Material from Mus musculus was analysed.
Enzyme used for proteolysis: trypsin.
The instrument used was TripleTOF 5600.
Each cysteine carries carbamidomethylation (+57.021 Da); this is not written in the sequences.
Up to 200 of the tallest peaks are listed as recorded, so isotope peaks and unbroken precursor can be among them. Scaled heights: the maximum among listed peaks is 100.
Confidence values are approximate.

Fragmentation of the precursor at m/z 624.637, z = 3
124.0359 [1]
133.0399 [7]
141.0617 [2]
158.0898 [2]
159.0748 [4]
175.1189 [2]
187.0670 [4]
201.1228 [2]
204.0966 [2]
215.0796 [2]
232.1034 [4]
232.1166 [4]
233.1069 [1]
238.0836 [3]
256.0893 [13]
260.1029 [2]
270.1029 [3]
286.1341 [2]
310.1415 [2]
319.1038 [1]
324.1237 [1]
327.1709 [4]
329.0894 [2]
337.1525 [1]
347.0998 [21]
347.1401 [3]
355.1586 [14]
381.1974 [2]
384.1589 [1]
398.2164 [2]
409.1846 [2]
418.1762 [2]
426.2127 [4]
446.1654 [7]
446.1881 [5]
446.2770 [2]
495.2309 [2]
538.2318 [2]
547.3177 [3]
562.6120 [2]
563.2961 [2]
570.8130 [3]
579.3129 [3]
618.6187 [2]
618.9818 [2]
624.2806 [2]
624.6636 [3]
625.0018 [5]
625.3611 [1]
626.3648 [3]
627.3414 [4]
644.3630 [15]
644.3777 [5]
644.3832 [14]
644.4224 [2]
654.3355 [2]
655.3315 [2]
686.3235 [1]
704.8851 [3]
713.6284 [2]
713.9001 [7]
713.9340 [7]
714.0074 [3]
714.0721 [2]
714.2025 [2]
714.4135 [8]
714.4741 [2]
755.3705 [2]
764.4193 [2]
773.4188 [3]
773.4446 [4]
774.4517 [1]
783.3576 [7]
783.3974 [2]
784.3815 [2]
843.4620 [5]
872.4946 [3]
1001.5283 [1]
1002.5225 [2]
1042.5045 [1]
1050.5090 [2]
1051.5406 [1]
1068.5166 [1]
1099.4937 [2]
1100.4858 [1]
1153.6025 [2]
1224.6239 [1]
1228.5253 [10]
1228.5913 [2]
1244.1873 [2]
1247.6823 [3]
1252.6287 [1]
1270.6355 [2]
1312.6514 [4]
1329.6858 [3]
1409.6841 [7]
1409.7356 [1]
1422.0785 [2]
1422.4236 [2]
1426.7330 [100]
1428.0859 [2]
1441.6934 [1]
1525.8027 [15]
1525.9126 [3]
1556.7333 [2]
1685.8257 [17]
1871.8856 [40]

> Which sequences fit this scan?
GECVPGDREVEPTSIAR, 0.99

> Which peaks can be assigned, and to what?
133.0399 [C(cam) immonium] | 158.0898 [y1-NH3] | 159.0748 [a2] | 175.1189 [y1] | 187.0670 [b2] | 201.1228 [internal SI] | 232.1166 [internal CV-CO] | 260.1029 [internal CV] | 319.1038 [a3] | 329.0894 [b3-H2O] | 347.0998 [b3] | 418.1762 [a4] | 426.2127 [internal PGDR] | 446.1654 [b4] | 446.2770 [y4] | 547.3177 [y5] | 562.6120 [y15 3+] | 570.8130 [y10-NH3 2+] | 579.3129 [y10 2+] | 618.6187 [p-H2O 3+] | 618.9818 [p-NH3 3+] | 626.3648 [y6-H2O] | 627.3414 [y6-NH3] | 644.3777 [y6] | 704.8851 [y13-H2O 2+] | 773.4188 [y7] | 872.4946 [y8] | 1001.5283 [y9] | 1099.4937 [b10] | 1100.4858 [b10 iso1] | 1228.5253 [b11] | 1312.6514 [y12-NH3] | 1329.6858 [y12] | 1409.6841 [y13-NH3] | 1426.7330 [y13] | 1525.8027 [y14] | 1685.8257 [y15] | 1871.8856 [p]